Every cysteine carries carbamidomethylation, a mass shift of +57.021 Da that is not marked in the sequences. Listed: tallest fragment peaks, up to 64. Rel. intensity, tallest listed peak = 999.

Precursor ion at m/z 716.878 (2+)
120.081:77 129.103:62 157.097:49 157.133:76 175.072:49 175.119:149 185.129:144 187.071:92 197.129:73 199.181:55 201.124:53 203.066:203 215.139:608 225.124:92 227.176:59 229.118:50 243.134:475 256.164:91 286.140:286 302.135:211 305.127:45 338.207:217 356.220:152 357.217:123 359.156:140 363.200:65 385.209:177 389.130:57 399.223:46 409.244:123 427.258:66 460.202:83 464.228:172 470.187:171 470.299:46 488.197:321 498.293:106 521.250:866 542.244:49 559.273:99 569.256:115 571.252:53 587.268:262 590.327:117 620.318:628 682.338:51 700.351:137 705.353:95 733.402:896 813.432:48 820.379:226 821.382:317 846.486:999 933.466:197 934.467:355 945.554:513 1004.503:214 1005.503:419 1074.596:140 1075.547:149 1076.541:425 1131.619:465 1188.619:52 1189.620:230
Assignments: 175.119 y1 +R, 464.228 y4 +GMT, 521.250 y5 +G, 620.318 y6 +V, 733.402 y7 +L, 846.486 y8 +I, 945.554 y9 +V, 1074.596 y10 +E, 1131.619 y11 +G, 203.066 b2 +SD, 302.135 b3 +V, 359.156 b4 +G, 488.197 b5 +E, 587.268 b6 +V, 700.351 b7 +I, 813.432 b8 +L, 470.187 b5-H2O, 569.256 b6-H2O, 682.338 b7-H2O, 175.072 a2, 460.202 a5, 559.273 a6, 129.103 internal-VG-CO, 157.097 internal-VG, 187.071 internal-GE, 199.181 internal-IL-CO, 201.124 internal-EV-CO, 227.176 internal-IL, 229.118 internal-EV, 286.140 internal-VGE, 385.209 internal-VGEV, 399.223 internal-GEVI
Proposed peptides:
#1 SDVGEVILVGGMTR [near certain, 99%]
Formula: C60H105N17O21S
Intensity explained: 58%
Bonds covered: 10 of 13
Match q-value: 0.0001
Source protein: Heat shock 70 kDa protein cognate 5 (PSYICH_LOCUS1423, A0A9P0G7L8)
Position in protein: 384-397
Species: Psylliodes chrysocephalus
Measured neutral mass: 1431.741 Da
Stretches of unproven order: S1-D2, G11-T13

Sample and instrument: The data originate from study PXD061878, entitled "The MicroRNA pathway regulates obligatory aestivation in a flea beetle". Sample origin: Psylliodes chrysocephalus. Experimental condition: material: whole body, adult females (pool of 4). The proteins were cleaved with trypsin. Acquired on Q Exactive with HCD.